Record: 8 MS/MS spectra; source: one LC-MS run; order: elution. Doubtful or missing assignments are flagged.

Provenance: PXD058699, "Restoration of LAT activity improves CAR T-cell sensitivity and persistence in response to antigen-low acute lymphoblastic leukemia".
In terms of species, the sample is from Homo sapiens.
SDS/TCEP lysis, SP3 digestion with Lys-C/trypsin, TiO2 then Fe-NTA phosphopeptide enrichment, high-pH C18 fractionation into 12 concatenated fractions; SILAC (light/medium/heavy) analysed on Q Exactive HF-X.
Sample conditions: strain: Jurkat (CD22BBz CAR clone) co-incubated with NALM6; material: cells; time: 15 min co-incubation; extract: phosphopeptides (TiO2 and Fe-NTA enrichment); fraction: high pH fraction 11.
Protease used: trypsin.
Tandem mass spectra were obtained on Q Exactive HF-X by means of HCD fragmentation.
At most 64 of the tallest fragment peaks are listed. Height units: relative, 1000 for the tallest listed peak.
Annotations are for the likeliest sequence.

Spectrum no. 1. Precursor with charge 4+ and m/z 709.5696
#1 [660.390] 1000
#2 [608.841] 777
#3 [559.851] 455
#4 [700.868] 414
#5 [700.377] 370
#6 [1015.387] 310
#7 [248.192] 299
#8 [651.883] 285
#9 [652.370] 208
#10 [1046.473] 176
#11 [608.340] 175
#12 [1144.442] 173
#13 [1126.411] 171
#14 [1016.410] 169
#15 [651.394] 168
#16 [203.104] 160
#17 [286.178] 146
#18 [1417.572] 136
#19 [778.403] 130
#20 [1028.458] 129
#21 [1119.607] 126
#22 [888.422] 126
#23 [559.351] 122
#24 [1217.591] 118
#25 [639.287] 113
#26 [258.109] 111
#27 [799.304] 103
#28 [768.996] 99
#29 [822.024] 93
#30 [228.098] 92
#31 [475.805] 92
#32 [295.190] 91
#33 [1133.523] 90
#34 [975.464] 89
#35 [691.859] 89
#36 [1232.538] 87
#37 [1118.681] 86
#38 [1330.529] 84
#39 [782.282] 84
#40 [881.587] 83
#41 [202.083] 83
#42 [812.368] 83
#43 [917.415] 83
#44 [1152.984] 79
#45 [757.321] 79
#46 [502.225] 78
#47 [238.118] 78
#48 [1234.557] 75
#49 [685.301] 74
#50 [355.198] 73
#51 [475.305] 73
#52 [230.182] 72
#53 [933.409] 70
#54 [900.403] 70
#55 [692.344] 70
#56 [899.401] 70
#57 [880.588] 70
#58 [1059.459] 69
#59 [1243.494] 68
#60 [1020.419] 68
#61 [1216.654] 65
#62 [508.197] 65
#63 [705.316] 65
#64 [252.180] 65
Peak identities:
m/z 248.192: y2 +PK(+4.03)
m/z 502.225: y4 +SS(+79.97)
m/z 639.287: y5 +H
m/z 799.304: y6 +C(+57.02)
m/z 1015.387: y8 +SE
m/z 508.197: y8 2+
m/z 1144.442: y9 +E
m/z 1243.494: y10 +V
m/z 1330.529: y11 +S
m/z 1417.572: y12 +S
m/z 1152.984: y20 2+
m/z 768.996: y20 3+
m/z 286.178: b3 +LAT
m/z 230.182: y2-H2O
m/z 782.282: y6-NH3
m/z 917.415: y8-H3PO4
m/z 1126.411: y9-H2O
m/z 1232.538: y11-H3PO4
m/z 757.321: y13-NH3 2+
m/z 355.198: b4-H2O
m/z 705.316: prec-NH3 4+
Assignment: LATSSASSQSHTFISSVESEC(+57.02)HSS(+79.97)PK(+4.03), probability 70%; alternatively LATSSASSQSHTFISSVESEC(+57.02)HS(+79.97)SPK(+4.03), probability 15%
The fragments leave the site open.
Neutral mass: 2834.249 Da

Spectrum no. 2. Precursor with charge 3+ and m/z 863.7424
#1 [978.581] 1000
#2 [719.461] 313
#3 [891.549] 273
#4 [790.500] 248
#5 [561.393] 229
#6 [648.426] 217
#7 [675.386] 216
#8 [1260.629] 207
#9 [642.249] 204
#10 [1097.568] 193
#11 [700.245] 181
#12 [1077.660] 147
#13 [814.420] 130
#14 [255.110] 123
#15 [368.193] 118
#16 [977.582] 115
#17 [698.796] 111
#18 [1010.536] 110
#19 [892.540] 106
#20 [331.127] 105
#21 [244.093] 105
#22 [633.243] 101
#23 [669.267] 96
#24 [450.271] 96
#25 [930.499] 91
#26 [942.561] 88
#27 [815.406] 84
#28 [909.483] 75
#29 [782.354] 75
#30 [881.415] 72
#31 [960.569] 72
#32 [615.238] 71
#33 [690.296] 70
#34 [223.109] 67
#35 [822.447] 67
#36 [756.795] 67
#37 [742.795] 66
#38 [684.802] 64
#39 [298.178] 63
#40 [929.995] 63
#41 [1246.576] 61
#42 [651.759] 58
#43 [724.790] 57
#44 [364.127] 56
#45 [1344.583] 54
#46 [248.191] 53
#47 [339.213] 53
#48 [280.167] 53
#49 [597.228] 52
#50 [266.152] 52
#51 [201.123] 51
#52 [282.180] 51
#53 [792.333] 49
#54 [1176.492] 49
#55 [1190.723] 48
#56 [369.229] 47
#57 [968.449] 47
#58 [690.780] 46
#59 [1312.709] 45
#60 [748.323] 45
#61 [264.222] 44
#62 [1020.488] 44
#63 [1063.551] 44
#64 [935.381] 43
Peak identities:
m/z 264.222: y2 +IK(+4.03)
m/z 561.393: y5 +PSL
m/z 648.426: y6 +S
m/z 719.461: y7 +A
m/z 790.500: y8 +A
m/z 891.549: y9 +T
m/z 978.581: y10 +S
m/z 1077.660: y11 +V
m/z 1190.723: y12 +L
m/z 929.995: y18 2+
m/z 700.245: b13 2+
m/z 756.795: b14 2+ +L
m/z 960.569: y10-H2O
m/z 244.093: b3-H3PO4
m/z 331.127: b4-H3PO4
m/z 633.243: b7-H3PO4
m/z 201.123: internal SL
m/z 280.167: internal PSL-H2O
m/z 298.178: internal PSL
m/z 669.267: internal PEHSAM(+15.99)
m/z 930.499: y18 2+ iso1
Assignment: S(+79.97)SSSSSQPEHSAM(+15.99)LVSTAASPSLIK(+4.03), probability 20%; alternatively SSS(+79.97)SSSQPEHSAM(+15.99)LVSTAASPSLIK(+4.03), probability 20%; alternatively SS(+79.97)SSSSQPEHSAM(+15.99)LVSTAASPSLIK(+4.03), probability 20%; alternatively SSSSSS(+79.97)QPEHSAM(+15.99)LVSTAASPSLIK(+4.03), probability 15%
The fragments leave the site open.
Neutral mass: 2588.205 Da

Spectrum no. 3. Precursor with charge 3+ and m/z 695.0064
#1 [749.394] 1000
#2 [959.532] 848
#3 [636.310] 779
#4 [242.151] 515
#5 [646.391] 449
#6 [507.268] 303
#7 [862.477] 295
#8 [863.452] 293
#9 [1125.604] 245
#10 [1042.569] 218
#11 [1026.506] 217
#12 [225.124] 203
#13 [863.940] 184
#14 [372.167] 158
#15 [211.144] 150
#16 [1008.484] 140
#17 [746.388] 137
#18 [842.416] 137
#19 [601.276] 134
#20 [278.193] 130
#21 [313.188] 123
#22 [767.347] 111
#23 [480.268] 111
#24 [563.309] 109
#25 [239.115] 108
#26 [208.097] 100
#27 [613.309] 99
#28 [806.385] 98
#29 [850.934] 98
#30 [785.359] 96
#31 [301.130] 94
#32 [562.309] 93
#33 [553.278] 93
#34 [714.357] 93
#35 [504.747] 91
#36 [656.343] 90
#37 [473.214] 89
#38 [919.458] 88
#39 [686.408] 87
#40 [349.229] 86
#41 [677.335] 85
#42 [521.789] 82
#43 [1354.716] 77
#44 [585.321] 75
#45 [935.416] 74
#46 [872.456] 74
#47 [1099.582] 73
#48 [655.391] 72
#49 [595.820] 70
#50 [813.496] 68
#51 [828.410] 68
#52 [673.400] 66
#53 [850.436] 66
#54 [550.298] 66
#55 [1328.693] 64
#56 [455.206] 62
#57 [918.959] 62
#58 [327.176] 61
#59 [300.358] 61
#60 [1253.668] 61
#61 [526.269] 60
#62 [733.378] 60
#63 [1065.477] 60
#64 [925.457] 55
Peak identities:
m/z 507.268: y3 +YYR(+6.02)
m/z 636.310: y4 +E
m/z 749.394: y5 +I
m/z 862.477: y6 +L
m/z 959.532: y7 +P
m/z 480.268: y7 2+
m/z 242.151: b2 +LQ
m/z 313.188: b3 +A
m/z 613.309: b5 +YH
m/z 714.357: b6 +T
m/z 842.416: b7 +Q
m/z 327.176: y2-NH3
m/z 1042.569: y8-H3PO4
m/z 521.789: y8-H3PO4 2+
m/z 225.124: b2-NH3
m/z 925.457: b8-H2O
m/z 1026.506: b9-H3PO4
m/z 211.144: internal PL
m/z 239.115: internal HT
m/z 301.130: internal YH
m/z 372.167: internal AYH
m/z 473.214: internal AYHT
Assignment: LQAYHTQTT(+79.97)PLIEYYR(+6.02), probability 95%
Chemical formula: C86[13C]6H138N23O30P | Neutral mass: 2081.997 Da

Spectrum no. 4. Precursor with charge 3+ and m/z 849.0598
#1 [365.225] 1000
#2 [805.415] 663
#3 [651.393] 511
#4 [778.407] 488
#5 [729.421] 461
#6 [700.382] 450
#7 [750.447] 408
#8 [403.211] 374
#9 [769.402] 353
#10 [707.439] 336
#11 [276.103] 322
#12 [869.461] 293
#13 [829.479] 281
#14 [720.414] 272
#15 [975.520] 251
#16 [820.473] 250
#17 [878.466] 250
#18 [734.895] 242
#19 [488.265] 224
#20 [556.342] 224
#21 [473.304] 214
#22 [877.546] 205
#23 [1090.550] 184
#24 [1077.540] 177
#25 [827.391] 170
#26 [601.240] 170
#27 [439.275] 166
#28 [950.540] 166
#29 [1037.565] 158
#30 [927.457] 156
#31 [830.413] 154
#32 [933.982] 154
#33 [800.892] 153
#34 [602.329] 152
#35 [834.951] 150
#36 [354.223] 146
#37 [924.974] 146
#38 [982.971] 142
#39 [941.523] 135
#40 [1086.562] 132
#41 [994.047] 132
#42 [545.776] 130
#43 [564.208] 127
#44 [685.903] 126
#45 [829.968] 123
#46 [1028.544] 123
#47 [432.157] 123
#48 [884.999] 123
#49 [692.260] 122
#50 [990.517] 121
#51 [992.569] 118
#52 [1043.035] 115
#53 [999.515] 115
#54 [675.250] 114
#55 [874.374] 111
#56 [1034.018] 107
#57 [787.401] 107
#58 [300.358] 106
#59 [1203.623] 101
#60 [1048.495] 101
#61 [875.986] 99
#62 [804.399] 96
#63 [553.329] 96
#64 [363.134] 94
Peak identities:
m/z 365.225: y3 +PSR(+6.02)
m/z 805.415: y6 +PR(+6.02)T(+79.97)
m/z 403.211: y6 2+
m/z 975.520: y8 +AV
m/z 488.265: y8 2+
m/z 1090.550: y9 +D
m/z 545.776: y9 2+
m/z 1203.623: y10 +L
m/z 602.329: y10 2+
m/z 700.382: y12 2+ +PV
m/z 827.391: y14 2+ +SS(+79.97)
m/z 927.457: y16 2+ +SI
m/z 1048.495: y18 2+ +NQ
m/z 276.103: b3 +AGM(+15.99)
m/z 363.134: b4 +S
m/z 564.208: b6 +SN
m/z 692.260: b7 +Q
m/z 707.439: y6-H3PO4
m/z 787.401: y6-H2O
m/z 354.223: y6-H3PO4 2+
m/z 877.546: y8-H3PO4
m/z 439.275: y8-H3PO4 2+
m/z 992.569: y9-H3PO4
m/z 553.329: y10-H3PO4 2+
m/z 651.393: y12-H3PO4 2+
m/z 734.895: y13-H3PO4 2+
m/z 778.407: y14-H3PO4 2+
m/z 834.951: y15-H3PO4 2+
m/z 878.466: y16-H3PO4 2+
m/z 982.971: y17-NH3 2+
m/z 999.515: y18-H3PO4 2+
m/z 1043.035: y19-H3PO4 2+
m/z 1086.562: y20-H3PO4 2+
m/z 432.157: b5-H2O
m/z 675.250: b7-NH3
m/z 874.374: b9-H2O
Assignment: AGM(+15.99)SSNQSISS(+79.97)PVLDAVPR(+6.02)T(+79.97)PSR(+6.02), probability 90%
Chemical formula: C85[13C]12H167N31O42P2S | Neutral mass: 2544.158 Da

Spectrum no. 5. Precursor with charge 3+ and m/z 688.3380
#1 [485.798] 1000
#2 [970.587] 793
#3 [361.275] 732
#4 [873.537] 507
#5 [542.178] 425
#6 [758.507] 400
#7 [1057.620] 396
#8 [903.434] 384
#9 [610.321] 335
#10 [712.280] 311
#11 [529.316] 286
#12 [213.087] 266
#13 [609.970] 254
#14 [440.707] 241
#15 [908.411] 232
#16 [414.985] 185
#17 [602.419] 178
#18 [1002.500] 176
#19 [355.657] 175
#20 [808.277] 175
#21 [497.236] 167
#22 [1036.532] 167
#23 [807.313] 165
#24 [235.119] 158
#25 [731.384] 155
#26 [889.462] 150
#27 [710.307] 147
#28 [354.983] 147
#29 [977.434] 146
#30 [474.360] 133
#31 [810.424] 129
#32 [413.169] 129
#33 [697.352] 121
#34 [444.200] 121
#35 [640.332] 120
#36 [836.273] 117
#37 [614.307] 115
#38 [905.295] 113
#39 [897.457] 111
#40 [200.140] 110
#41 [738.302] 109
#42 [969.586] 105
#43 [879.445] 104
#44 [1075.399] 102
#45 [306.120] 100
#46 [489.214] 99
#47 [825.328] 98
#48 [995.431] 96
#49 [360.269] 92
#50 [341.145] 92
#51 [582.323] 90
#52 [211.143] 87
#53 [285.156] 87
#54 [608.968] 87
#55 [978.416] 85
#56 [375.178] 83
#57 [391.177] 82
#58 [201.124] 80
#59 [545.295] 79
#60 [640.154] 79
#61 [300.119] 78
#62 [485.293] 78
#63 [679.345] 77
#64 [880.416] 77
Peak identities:
m/z 361.275: y3 +PLK(+4.03)
m/z 474.360: y4 +I
m/z 602.419: y5 +Q
m/z 758.507: y7 +GV
m/z 873.537: y8 +D
m/z 970.587: y9 +P
m/z 485.798: y9 2+
m/z 1057.620: y10 +S
m/z 529.316: y10 2+
m/z 712.280: b7-H3PO4
m/z 908.411: b9-H3PO4
m/z 995.431: b10-H3PO4
m/z 1075.399: b10-H2O
m/z 211.143: internal IP
m/z 213.087: internal PD
m/z 235.119: internal PH
m/z 285.156: internal GVQ
m/z 300.119: internal SPD
m/z 497.236: internal PDGVQ
m/z 610.321: internal PDGVQI
m/z 640.154: internal PHS(+79.97)AS(+79.97)
Assignment: GIPHS(+79.97)AS(+79.97)PVSPDGVQIPLK(+4.03), probability 90%
Chemical formula: C85H137[2H]4N23O32P2 | Neutral mass: 2061.992 Da

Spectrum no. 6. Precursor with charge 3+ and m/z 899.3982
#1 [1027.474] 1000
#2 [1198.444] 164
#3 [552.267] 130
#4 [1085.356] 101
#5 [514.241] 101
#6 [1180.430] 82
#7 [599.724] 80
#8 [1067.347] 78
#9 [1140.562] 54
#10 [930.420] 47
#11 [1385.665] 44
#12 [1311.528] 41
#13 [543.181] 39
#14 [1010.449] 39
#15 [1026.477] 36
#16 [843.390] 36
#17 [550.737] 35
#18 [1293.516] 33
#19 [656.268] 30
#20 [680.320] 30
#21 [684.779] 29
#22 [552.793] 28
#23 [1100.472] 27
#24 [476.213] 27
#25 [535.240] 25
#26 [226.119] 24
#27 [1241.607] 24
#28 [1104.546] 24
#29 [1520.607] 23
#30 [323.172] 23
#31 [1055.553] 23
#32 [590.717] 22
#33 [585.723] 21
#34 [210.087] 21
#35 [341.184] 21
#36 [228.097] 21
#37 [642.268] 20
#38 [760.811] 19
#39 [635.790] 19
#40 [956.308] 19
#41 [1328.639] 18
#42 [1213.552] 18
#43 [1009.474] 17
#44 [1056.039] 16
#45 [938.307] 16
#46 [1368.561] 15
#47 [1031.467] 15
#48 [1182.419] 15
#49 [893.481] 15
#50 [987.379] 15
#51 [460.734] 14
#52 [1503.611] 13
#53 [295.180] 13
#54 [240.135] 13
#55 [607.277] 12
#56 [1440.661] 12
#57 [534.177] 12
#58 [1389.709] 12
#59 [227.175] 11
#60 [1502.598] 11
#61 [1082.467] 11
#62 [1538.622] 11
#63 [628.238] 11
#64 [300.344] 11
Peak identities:
m/z 295.180: y2 +NR(+6.02)
m/z 552.267: y4 +PC(+57.02)
m/z 680.320: y5 +Q
m/z 843.390: y6 +Y
m/z 930.420: y7 +S
m/z 1027.474: y8 +P
m/z 514.241: y8 2+
m/z 1140.562: y9 +I
m/z 1241.607: y10 +T
m/z 1328.639: y11 +S
m/z 1385.665: y12 +G
m/z 956.308: b8
m/z 1085.356: b9 +E
m/z 543.181: b9 2+
m/z 1198.444: b10 +L
m/z 599.724: b10 2+
m/z 1311.528: b11 +I
m/z 656.268: b11 2+
m/z 1368.561: b12 +G
m/z 684.779: b12 2+
m/z 535.240: y4-NH3
m/z 1010.449: y8-NH3
m/z 938.307: b8-H2O
m/z 987.379: b9-H3PO4
m/z 1067.347: b9-H2O
m/z 534.177: b9-H2O 2+
m/z 1100.472: b10-H3PO4
m/z 1180.430: b10-H2O
m/z 550.737: b10-H3PO4 2+
m/z 590.717: b10-H2O 2+
m/z 1213.552: b11-H3PO4
m/z 1293.516: b11-H2O
m/z 607.277: b11-H3PO4 2+
m/z 635.790: b12-H3PO4 2+
m/z 1538.622: b14-H2O
m/z 226.119: internal QP
m/z 227.175: internal LI
m/z 476.213: internal PSYQ
Assignment: ESSHNS(+79.97)SFELIGSTIPSYQPC(+57.02)NR(+6.02), probability 35%; alternatively ESS(+79.97)HNSSFELIGSTIPSYQPC(+57.02)NR(+6.02), probability 25%; alternatively ES(+79.97)SHNSSFELIGSTIPSYQPC(+57.02)NR(+6.02), probability 25%; alternatively ESSHNSS(+79.97)FELIGSTIPSYQPC(+57.02)NR(+6.02), probability 10%
The fragments leave the site open.
Neutral mass: 2695.173 Da

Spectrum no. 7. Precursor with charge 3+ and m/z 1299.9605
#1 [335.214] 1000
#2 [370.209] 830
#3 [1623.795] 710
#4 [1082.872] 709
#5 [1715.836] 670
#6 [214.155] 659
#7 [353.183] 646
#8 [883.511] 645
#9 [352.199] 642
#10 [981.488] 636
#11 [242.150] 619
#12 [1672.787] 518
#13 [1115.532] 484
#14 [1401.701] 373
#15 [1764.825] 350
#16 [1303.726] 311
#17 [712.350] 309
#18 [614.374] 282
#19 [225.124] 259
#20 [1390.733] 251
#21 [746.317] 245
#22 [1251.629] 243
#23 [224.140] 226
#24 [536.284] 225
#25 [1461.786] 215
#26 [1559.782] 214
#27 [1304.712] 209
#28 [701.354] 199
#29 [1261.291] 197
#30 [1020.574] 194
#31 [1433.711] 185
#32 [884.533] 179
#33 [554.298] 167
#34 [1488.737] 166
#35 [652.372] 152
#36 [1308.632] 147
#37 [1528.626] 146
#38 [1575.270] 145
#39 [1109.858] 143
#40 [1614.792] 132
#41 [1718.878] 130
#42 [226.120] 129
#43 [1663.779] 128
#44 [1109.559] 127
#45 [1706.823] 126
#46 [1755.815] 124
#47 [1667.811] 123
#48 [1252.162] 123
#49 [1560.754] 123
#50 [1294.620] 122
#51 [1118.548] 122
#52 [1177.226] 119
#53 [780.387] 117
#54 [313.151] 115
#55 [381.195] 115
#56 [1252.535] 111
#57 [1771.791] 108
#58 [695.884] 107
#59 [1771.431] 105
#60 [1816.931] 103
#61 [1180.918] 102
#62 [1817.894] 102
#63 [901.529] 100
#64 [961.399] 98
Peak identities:
m/z 335.214: y3 +PGR(+6.02)
m/z 712.350: y6 +PIS(+79.97)
m/z 981.488: y9 +PAT
m/z 1118.548: y10 +H
m/z 1401.701: y13 +PSV
m/z 701.354: y13 2+
m/z 1488.737: y14 +S
m/z 1559.782: y15 +A
m/z 780.387: y15 2+
m/z 1672.787: y30 2+
m/z 1764.825: y32 2+ +PS
m/z 242.150: b2 +QI
m/z 370.209: b3 +Q
m/z 554.298: b5 +PS
m/z 614.374: y6-H3PO4
m/z 883.511: y9-H3PO4
m/z 1020.574: y10-H3PO4
m/z 1303.726: y13-H3PO4
m/z 652.372: y13-H3PO4 2+
m/z 695.884: y14-H3PO4 2+
m/z 1461.786: y15-H3PO4
m/z 1433.711: y27-H3PO4 2+
m/z 1575.270: y29-H3PO4 2+
m/z 1623.795: y30-H3PO4 2+
m/z 1663.779: y30-H2O 2+
m/z 1715.836: y32-H3PO4 2+
m/z 224.140: b2-H2O
m/z 225.124: b2-NH3
m/z 352.199: b3-H2O
m/z 353.183: b3-NH3
m/z 536.284: b5-H2O
m/z 214.155: a2
m/z 226.120: internal QP
m/z 313.151: internal QPS
m/z 381.195: internal PPW
m/z 746.317: internal PPWSYD
Assignment: QIQPSPPWSYDQSYQYLGSIASPSVHPATPIS(+79.97)PGR(+6.02), probability 90%
Chemical formula: C167[13C]6H256N45O56P | Neutral mass: 3896.860 Da

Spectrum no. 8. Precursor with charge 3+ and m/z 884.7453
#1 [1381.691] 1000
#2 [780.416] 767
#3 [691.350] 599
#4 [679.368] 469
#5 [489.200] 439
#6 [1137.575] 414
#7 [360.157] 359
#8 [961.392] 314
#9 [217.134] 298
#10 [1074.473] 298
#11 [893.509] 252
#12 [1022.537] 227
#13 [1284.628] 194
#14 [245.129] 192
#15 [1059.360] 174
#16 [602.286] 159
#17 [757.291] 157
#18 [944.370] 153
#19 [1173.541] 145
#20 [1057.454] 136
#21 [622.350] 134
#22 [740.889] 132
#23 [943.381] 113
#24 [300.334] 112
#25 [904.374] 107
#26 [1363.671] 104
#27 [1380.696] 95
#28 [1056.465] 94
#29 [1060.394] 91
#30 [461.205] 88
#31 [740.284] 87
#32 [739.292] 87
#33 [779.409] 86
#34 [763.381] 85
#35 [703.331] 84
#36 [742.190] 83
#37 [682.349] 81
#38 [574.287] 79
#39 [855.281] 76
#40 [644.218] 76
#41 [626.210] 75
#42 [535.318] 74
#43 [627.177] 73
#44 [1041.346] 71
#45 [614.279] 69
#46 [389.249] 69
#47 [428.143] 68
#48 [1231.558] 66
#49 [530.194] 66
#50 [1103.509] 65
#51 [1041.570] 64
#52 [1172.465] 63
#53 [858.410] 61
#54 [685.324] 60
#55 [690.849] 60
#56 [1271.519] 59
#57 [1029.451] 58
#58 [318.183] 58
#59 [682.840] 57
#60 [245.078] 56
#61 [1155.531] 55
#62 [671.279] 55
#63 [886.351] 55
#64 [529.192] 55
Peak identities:
m/z 535.318: y4
m/z 622.350: y5 +S
m/z 679.368: y6 +G
m/z 780.416: y7 +T
m/z 893.509: y8 +I
m/z 1022.537: y9 +E
m/z 1137.575: y10 +D
m/z 1284.628: y11 +F
m/z 1381.691: y12 +P
m/z 691.350: y12 2+
m/z 740.889: y13 2+ +V
m/z 627.177: b5
m/z 742.190: b6 +D
m/z 855.281: b7 +L
m/z 1059.360: b9 +FG
m/z 1172.465: b10 +L
m/z 1271.519: b11 +V
m/z 389.249: y3-H2O
m/z 763.381: y7-NH3
m/z 1363.671: y12-H2O
m/z 682.349: y12-H2O 2+
m/z 682.840: y12-NH3 2+
m/z 529.192: b5-H3PO4
m/z 644.218: b6-H3PO4
m/z 757.291: b7-H3PO4
m/z 904.374: b8-H3PO4
m/z 961.392: b9-H3PO4
m/z 1041.346: b9-H2O
m/z 1074.473: b10-H3PO4
m/z 1173.541: b11-H3PO4
m/z 217.134: internal PF-CO
m/z 245.078: internal ED
m/z 245.129: internal PF
m/z 318.183: internal LFG
m/z 360.157: internal PFD
m/z 489.200: internal PFDE
m/z 602.286: internal PFDEI
m/z 703.331: internal PFDEIT
Assignment: S(+79.97)ESNEDLFGLVPFDEITGSQQQK(+4.03), probability 70%; alternatively SES(+79.97)NEDLFGLVPFDEITGSQQQK(+4.03), probability 25%
The fragments leave the site open.
Neutral mass: 2651.214 Da